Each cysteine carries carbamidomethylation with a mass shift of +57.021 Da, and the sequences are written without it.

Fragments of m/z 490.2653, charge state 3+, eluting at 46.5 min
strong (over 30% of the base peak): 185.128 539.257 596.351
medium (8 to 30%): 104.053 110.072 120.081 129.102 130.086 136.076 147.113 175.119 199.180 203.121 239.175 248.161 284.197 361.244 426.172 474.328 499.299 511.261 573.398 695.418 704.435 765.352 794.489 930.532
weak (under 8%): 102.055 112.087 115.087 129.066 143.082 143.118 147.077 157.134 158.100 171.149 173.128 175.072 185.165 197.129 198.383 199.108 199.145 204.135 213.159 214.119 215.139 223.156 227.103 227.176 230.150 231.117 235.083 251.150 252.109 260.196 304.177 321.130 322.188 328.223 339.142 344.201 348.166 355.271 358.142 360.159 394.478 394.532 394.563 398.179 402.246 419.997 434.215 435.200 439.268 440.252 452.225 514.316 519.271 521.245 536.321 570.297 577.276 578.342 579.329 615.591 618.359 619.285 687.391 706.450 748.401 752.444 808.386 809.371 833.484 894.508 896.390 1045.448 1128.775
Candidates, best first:
  SSNHLPEMVLITK (prob. 99%)
Modified residues: none
Chemical formula: C64H109N17O20S
Protein's organism: Schistosoma mansoni
Peak labels:
- Imm-E, 102.055
- Imm-M, 104.053
- Imm-H, 110.072
- y1-H2O, 129.102
- y1-NH3, 130.086
- a2, 147.077
- y1, 147.113
- b2, 175.072
- y2-H2O, 230.150
- y2, 248.161
- internal-SNH-H2O, 321.130
- internal-LIT, 328.223
- internal-SNH, 339.142
- internal-MVL, 344.201
- internal-PEM, 358.142
- internal-EMV, 360.159
- y3, 361.244
- a4, 398.179
- b4, 426.172
- internal-SNHL, 452.225
- y4, 474.328
- a5, 511.261
- b5-H2O, 521.245
- b5, 539.257
- internal-PEMVL, 570.297
- y5, 573.398
- b6-NH3, 619.285
- y6, 704.435
- b7, 765.352
- y7, 833.484
- b8, 896.390
- y8, 930.532

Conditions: Organism(s): Schistosoma mansoni. Conditions of this sample: material: esophageal fragment; time: adult, 45 days after mouse infection. The peptides come from proteins digested with trypsin.